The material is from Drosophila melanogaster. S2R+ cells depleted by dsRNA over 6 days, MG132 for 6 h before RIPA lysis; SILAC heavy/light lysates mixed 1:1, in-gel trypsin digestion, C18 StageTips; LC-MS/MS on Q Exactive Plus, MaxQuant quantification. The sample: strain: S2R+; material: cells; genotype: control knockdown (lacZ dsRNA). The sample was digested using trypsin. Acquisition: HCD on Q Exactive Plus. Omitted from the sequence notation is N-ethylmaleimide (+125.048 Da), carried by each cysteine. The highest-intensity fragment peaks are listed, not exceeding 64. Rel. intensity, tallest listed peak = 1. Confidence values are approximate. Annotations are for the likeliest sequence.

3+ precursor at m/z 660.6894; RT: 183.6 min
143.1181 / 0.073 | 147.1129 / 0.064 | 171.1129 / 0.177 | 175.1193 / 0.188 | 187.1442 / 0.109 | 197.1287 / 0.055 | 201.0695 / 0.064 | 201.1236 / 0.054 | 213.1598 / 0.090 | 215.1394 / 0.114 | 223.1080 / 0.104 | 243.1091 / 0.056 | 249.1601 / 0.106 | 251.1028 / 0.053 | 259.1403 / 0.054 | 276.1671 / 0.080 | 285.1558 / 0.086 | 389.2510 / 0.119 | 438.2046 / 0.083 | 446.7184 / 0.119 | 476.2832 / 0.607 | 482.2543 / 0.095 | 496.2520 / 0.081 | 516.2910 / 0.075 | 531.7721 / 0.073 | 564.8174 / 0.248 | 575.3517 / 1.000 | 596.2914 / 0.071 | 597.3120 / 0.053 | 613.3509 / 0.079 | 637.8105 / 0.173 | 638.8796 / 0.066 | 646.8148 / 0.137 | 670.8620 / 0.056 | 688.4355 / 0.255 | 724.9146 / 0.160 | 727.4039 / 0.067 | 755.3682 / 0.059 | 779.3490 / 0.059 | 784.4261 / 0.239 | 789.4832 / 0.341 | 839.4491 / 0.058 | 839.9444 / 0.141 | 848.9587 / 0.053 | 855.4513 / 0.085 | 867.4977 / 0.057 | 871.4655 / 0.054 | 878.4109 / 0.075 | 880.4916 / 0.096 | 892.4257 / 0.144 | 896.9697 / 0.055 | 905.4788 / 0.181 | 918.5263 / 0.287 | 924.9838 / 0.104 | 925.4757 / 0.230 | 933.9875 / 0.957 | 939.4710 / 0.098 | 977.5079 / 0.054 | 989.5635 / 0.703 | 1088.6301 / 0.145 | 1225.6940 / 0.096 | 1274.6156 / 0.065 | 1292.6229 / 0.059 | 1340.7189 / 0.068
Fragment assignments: 175.1193 = y1 +R | 276.1671 = y2 +T | 389.2510 = y3 +I | 476.2832 = y4 +S | 575.3517 = y5 +V | 688.4355 = y6 +I | 789.4832 = y7 +T | 918.5263 = y8 +E | 989.5635 = y9 +A | 1088.6301 = y10 +V | 1225.6940 = y11 +H | 613.3509 = y11^2 | 1340.7189 = y12 +D | 670.8620 = y12^2 | 727.4039 = y13^2 +L | 784.4261 = y14^2 +N | 905.4788 = y16^2 +NQ | 933.9875 = y17^2 +G | 171.1129 = b2 +IG | 285.1558 = b3 +N | 755.3682 = b7 | 892.4257 = b8 +H | 446.7184 = b8^2 | 496.2520 = b9^2 +V | 531.7721 = b10^2 +A | 596.2914 = b11^2 +E | 1292.6229 = b12 +T | 646.8148 = b12^2 | 259.1403 = y2-NH3 | 839.4491 = y15-H2O^2 | 839.9444 = y15-NH3^2 | 896.9697 = y16-NH3^2 | 924.9838 = y17-H2O^2 | 925.4757 = y17-NH3^2 | 438.2046 = b8-NH3^2 | 1274.6156 = b12-H2O | 637.8105 = b12-H2O^2 | 143.1181 = a2 | 187.1442 = int TI-CO | 197.1287 = int TI-H2O | 201.1236 = int SI | 213.1598 = int IV | 215.1394 = int TI | 243.1091 = int NQ
What it could be:
1. IGNQNLDHVAETIVSITR | confident, 99%
Chemical formula: C84H142N26O29
Monoisotopic mass: 1979.0436 Da
Error: +1.4 ppm
Bond coverage: 17 of 17
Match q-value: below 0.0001
Order not fixed by the main ion series: none